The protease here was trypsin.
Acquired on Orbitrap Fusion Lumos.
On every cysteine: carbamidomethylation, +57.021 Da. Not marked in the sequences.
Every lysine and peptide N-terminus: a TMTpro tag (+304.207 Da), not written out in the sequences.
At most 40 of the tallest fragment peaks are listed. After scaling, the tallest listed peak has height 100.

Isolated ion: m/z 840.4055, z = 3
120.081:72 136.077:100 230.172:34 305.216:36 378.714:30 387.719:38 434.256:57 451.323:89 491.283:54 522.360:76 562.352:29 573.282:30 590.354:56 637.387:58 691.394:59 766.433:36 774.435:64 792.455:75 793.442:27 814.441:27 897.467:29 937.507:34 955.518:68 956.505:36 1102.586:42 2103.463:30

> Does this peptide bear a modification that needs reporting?
Negative.

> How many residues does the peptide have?
Peptide length = 17 residues.

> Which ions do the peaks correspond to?
451.32 y1
522.36 y2
637.39 y3
766.43 y4
897.47 y5
434.26 b1
491.28 b2
590.35 b3
691.39 b4
792.46 b5
955.52 b6
1102.59 b7
774.44 b5-H2O
937.51 b6-H2O
562.35 a3
120.08 immonium F
136.08 immonium Y
305.22 whole tag

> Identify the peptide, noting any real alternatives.
* EGVTTYFSGDCTMEDAK 99%

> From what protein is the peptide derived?
Dipeptidyl peptidase 3 (Dpp3, Q99KK7), residues 166 to 182; it is shared, with other genes numbering 1.

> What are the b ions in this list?
b1, b2, b3, b4, b5, b6 and b7.

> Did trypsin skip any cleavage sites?
It has none.